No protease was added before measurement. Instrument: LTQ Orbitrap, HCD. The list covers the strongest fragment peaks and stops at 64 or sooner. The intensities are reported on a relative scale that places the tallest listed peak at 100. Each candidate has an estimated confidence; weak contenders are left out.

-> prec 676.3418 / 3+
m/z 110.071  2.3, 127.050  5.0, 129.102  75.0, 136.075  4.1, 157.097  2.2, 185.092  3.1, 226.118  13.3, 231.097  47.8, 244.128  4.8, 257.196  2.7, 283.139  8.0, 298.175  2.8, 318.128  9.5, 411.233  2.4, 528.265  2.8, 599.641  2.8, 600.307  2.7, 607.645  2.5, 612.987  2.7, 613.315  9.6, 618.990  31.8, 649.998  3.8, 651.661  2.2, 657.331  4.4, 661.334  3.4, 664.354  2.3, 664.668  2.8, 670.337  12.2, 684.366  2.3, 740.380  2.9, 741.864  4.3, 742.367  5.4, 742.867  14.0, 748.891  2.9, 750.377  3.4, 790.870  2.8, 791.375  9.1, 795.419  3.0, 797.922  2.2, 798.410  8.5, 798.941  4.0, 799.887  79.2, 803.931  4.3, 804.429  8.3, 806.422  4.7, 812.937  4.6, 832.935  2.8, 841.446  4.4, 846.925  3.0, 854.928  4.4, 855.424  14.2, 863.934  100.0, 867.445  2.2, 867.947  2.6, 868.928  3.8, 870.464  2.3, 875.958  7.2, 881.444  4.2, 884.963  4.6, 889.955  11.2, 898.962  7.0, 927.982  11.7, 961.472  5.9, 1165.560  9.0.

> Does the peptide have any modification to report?
No reportable modification.

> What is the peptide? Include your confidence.
GDKKNYRGFYNRPLSPD
How sure: 99%

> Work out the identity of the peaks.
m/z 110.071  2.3 [none], 127.050  5.0 [none], 129.102  75.0 [none], 136.075  4.1 [imm(Y)], 157.097  2.2 [int. SP-CO], 185.092  3.1 [int. SP], 226.118  13.3 [none], 231.097  47.8 [y2], 244.128  4.8 [int. DK], 257.196  2.7 [int. KK], 283.139  8.0 [b3-H2O], 298.175  2.8 [int. PLS], 318.128  9.5 [y3], 411.233  2.4 [b4-H2O], 528.265  2.8 [y5], 599.641  2.8 [none], 600.307  2.7 [none], 607.645  2.5 [none], 612.987  2.7 [none], 613.315  9.6 [none], 618.990  31.8 [y15+++], 649.998  3.8 [none], 651.661  2.2 [none], 657.331  4.4 [y16+++], 661.334  3.4 [y11++], 664.354  2.3 [none], 664.668  2.8 [none], 670.337  12.2 [parent-H2O+++], 684.366  2.3 [y6], 740.380  2.9 [none], 741.864  4.3 [b12-NH3++], 742.367  5.4 [b12-NH3++ isotope], 742.867  14.0 [y12++], 748.891  2.9 [none], 750.377  3.4 [b12++], 790.870  2.8 [none], 791.375  9.1 [y13-NH3++], 795.419  3.0 [none], 797.922  2.2 [none], 798.410  8.5 [y7], 798.941  4.0 [none], 799.887  79.2 [y13++], 803.931  4.3 [none], 804.429  8.3 [none], 806.422  4.7 [none], 812.937  4.6 [none], 832.935  2.8 [none], 841.446  4.4 [none], 846.925  3.0 [b14-NH3++], 854.928  4.4 [y14-H2O++], 855.424  14.2 [y14-NH3++], 863.934  100.0 [y14++], 867.445  2.2 [none], 867.947  2.6 [none], 868.928  3.8 [none], 870.464  2.3 [none], 875.958  7.2 [none], 881.444  4.2 [none], 884.963  4.6 [none], 889.955  11.2 [b15-H2O++], 898.962  7.0 [b15++], 927.982  11.7 [y15++], 961.472  5.9 [y8], 1165.560  9.0 [y10].